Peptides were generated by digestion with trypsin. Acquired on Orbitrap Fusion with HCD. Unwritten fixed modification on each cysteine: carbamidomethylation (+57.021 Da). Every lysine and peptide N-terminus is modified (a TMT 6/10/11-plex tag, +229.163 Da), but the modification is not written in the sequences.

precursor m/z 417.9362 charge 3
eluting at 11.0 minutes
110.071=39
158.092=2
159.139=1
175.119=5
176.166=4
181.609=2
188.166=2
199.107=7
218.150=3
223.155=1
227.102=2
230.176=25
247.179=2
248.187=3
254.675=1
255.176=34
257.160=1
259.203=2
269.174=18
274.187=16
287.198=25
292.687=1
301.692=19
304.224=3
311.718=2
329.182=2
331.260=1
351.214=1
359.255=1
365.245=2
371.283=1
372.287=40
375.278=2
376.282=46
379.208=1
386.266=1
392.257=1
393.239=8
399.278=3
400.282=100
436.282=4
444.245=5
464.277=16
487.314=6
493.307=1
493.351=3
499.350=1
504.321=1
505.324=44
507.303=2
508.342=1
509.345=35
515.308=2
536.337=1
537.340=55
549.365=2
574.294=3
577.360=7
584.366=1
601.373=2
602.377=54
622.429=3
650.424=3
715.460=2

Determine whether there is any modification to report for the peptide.
No modification to report.

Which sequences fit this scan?
GLHLPEK
Match confidence: probable, 95%

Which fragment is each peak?
376.282 [y1 +K]; 505.324 [y2 +E]; 602.377 [y3 +P]; 301.692 [y3^2+]; 715.460 [y4 +L]; 287.198 [b1 +G]; 400.282 [b2 +L]; 537.340 [b3 +H]; 269.174 [b3^2+]; 650.424 [b4 +L]; 359.255 [y1-17]; 487.314 [y2-18]; 584.366 [y3-18]; 292.687 [y3-18^2+]; 259.203 [a1]; 372.287 [a2]; 509.345 [a3]; 622.429 [a4]; 110.071 [immonium H]

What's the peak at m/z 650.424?
m/z 650.424 represents b4, namely the first 4 residues (GLHL), charge 1+.

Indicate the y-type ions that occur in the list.
y1, y2, y3 and y4.

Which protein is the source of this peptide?
Malate synthase A (aceB, P08997), residues 169 to 175.

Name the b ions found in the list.
b1, b2, b3 and b4.